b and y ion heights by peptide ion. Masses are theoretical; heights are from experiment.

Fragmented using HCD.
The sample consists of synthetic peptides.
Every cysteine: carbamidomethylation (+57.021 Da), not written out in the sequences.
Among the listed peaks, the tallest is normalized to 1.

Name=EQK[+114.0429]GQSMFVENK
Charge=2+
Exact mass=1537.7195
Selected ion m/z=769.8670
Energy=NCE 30
* 147.113;0.18 y1
* 258.108;0.07 b2
* 261.156;0.63 y2
* 390.198;0.44 y3
* 489.267;0.33 y4
* 500.246;0.38 b3
* 636.335;0.31 y5
* 641.316;0.45 y10(2+)
* 767.376;0.23 y6
* 854.408;0.52 y7
* 982.466;0.16 y8
* 1039.488;1.00 y9
* 1281.626;0.29 y10

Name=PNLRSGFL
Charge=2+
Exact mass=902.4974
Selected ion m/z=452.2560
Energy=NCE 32
* 132.102;0.24 y1
* 212.103;0.16 b2
* 279.170;0.04 y2
* 313.174;0.05 b6(2+)
* 325.187;0.02 b3
* 386.709;0.03 b7(2+)
* 481.288;0.04 b4
* 568.320;0.02 b5
* 579.325;0.13 y5
* 625.342;0.19 b6
* 692.409;0.36 y6
* 772.410;0.25 b7
* 806.452;1.00 y7

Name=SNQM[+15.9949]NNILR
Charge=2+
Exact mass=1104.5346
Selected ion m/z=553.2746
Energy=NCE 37
* 175.119;0.96 y1
* 202.082;0.48 b2
* 288.203;0.83 y2
* 330.141;0.15 b3
* 388.708;0.02 y6(2+)
* 401.287;0.41 y3
* 452.737;0.02 y7(2+)
* 477.176;0.03 b4
* 515.330;0.34 y4
* 629.373;1.00 y5
* 776.408;0.40 y6
* 904.467;0.21 y7

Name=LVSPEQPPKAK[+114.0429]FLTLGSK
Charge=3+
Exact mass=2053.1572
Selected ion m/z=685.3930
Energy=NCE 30
* 147.113;0.05 y1
* 213.160;0.32 b2
* 234.145;0.03 y2
* 291.166;0.07 y3
* 300.192;0.09 b3
* 404.250;0.03 y4
* 505.298;0.06 y5
* 618.382;0.03 y6
* 652.390;0.12 y11(2+)
* 700.917;0.96 y12(2+)
* 764.946;0.11 y13(2+)
* 765.451;0.12 y7
* 829.467;0.10 y14(2+)
* 877.994;0.57 y15(2+)
* 921.510;1.00 y16(2+)
* 971.044;0.08 y17(2+)
* 1007.588;0.02 y8
* 1303.773;0.06 y11
* 1400.826;0.17 y12

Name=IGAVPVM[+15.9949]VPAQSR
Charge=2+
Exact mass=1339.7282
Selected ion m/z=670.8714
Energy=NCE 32
* 171.113;0.31 b2
* 175.119;0.06 y1
* 242.150;1.00 b3
* 262.151;0.02 y2
* 341.218;0.09 b4
* 402.705;0.02 y7(2+)
* 438.271;0.02 b5
* 452.239;0.04 y8(2+)
* 461.247;0.01 y4
* 500.766;0.66 y9(2+)
* 550.300;0.08 y10(2+)
* 558.299;0.51 y5
* 657.368;0.17 y6
* 804.403;0.25 y7
* 903.472;0.07 y8
* 1000.524;0.92 y9
* 1099.593;0.02 y10
* 1227.651;0.01 y12

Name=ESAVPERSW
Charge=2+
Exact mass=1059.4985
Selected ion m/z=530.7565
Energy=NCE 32
* 205.097;0.11 y1
* 217.082;0.04 b2
* 288.119;0.13 b3
* 337.666;0.13 y5(2+)
* 448.230;0.03 y3
* 577.273;0.02 y4
* 674.326;1.00 y5
* 773.394;0.08 y6
* 844.431;0.06 y7
* 931.463;0.02 y8

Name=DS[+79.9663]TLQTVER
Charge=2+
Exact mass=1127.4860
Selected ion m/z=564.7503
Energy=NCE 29
* 175.119;0.13 y1
* 283.033;0.03 b2
* 304.162;0.16 y2
* 316.672;0.03 y5(2+)
* 373.214;0.03 y6(2+)
* 384.080;0.02 b3
* 403.230;0.16 y3
* 504.278;0.66 y4
* 632.336;1.00 y5
* 745.420;0.47 y6
* 846.468;0.08 y7